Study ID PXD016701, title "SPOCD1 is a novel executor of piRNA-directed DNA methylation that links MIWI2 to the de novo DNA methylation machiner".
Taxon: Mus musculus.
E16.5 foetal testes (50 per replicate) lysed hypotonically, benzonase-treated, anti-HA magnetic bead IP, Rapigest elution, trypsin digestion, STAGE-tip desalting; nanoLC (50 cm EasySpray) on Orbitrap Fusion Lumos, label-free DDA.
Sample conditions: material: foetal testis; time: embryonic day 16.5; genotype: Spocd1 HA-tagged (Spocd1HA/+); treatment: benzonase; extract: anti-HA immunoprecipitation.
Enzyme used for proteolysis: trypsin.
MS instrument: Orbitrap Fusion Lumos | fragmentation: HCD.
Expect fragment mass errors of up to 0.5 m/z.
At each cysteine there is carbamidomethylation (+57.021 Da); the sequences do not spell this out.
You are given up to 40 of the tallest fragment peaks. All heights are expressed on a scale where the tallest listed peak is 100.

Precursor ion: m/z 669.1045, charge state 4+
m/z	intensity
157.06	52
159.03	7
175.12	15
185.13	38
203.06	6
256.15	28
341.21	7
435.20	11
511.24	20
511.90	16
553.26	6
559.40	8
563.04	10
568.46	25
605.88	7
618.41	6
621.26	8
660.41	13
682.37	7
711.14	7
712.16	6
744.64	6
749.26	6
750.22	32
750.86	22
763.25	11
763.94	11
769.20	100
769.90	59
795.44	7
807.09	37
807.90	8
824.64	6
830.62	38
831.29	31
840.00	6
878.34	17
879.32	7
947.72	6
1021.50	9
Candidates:
  ALAIGPQESKEEWVNPELEKLHR (secure, 99%)
PTMs: none | Chemical formula: C119H189N33O37 | Matched intensity: 73% | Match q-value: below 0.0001 | Species: Mus musculus | Observed mass: 2672.389 Da
Assigned peaks:
157.06	52	a2 or y1-18
159.03	7	imm W
175.12	15	y1
185.13	38	b2
203.06	6	?
256.15	28	b3
341.21	7	a4
435.20	11	?
511.24	20	y8^2+
511.90	16	?
553.26	6	y4
559.40	8	?
563.04	10	b11^2+
568.46	25	y9^2+
605.88	7	?
618.41	6	?
621.26	8	?
660.41	13	?
682.37	7	y5
711.14	7	y11^2+
712.16	6	?
744.64	6	?
749.26	6	?
750.22	32	y18^3+
750.86	22	?
763.25	11	b8-17 or y19-18^3+
763.94	11	?
769.20	100	y19^3+
769.90	59	b14^2+
795.44	7	y6
807.09	37	y20^3+
807.90	8	?
824.64	6	?
830.62	38	y21^3+
831.29	31	?
840.00	6	y13^2+
878.34	17	?
879.32	7	?
947.72	6	y15^2+
1021.50	9	y8